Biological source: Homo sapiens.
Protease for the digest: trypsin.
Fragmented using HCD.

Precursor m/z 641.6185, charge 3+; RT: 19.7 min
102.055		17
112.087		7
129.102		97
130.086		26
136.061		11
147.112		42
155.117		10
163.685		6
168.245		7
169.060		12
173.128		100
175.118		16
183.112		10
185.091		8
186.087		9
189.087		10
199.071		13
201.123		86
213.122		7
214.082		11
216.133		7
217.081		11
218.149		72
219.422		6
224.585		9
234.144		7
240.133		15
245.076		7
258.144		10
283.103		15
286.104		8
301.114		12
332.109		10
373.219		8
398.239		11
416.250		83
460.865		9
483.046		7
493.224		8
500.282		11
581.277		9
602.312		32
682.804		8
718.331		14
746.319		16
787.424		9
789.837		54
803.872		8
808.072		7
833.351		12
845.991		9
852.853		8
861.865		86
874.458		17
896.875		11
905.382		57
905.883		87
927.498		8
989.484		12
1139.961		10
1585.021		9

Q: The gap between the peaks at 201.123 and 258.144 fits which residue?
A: For a gap of 57.021, the match is glycine (G), with residue mass 57.021.

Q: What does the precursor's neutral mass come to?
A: The neutral mass is 1921.834 Da, from (m/z − 1.00728) × 3.

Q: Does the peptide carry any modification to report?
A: None to report.

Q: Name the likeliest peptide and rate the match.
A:
1. LSGSSEDEEDSGKGEPTAK [high, 99%]

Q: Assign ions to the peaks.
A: 102.055 is Imm-E; 129.102 is y1-H2O; 130.086 is y1-NH3; 147.112 is y1; 173.128 is a2; 183.112 is b2-H2O; 189.087 is internal SE-CO; 199.071 is internal SE-H2O; 201.123 is b2; 217.081 is internal SE; 218.149 is y2; 240.133 is b3-H2O; 245.076 is internal ED; 258.144 is b3; 332.109 is internal SED; 398.239 is y4-H2O; 416.250 is y4; 602.312 is y6; 746.319 is y14++; 787.424 is y8; 789.837 is y15++; 833.351 is y16++; 852.853 is y17-H2O++; 861.865 is y17++; 874.458 is y9; 896.875 is y18-NH3++; 905.382 is y18++; 905.883 is y18++ iso1; 989.484 is y10